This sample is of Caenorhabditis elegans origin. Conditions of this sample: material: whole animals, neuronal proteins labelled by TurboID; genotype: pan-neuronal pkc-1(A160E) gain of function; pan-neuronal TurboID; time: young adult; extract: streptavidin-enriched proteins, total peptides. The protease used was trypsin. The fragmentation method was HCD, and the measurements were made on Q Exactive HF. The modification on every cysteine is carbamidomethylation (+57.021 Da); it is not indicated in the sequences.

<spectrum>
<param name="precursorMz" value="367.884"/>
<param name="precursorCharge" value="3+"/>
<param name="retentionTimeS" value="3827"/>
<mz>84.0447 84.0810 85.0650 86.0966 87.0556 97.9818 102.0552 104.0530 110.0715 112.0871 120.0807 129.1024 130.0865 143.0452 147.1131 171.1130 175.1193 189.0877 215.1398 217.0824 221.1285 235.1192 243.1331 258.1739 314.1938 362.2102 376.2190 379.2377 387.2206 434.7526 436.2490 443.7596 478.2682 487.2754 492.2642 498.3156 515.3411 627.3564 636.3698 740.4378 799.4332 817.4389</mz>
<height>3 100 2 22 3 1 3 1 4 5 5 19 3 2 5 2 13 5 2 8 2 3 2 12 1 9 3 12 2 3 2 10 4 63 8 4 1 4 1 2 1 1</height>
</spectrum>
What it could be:
1) KSELEALRR - very strong
Chemical formula: C46H84N16O15; Intensity explained: 80%; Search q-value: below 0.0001; From protein: Intersectin-1 (itsn-1, A0A0K3AS36); Residues: 502-510; Taxon: Caenorhabditis elegans; Observed mass: 1100.630 Da; Order not fixed by the main ion series: L4-E5, A6-R8
Marked peaks: y1+ = 175.1193, y4+ = 515.3411, y4++ = 258.1739, y6++ = 379.2377, y7++ = 443.7596, y8++ = 487.2754, y2-NH3+ = 314.1938, y4-NH3+ = 498.3156, y5-NH3+ = 627.3564, y6-NH3+ = 740.4378, y7-H2O++ = 434.7526, y8-H2O++ = 478.2682, prec-NH3+++ = 362.2102, int(SE-CO) = 189.0877, int(EL-CO) = 215.1398, int(SE) = 217.0824, int(EL) = 243.1331, imm(E-H2O) = 84.0447, imm(K-NH3) = 84.0810, imm(L/I) = 86.0966, imm(E) = 102.0552, imm(R-NH3) = 112.0871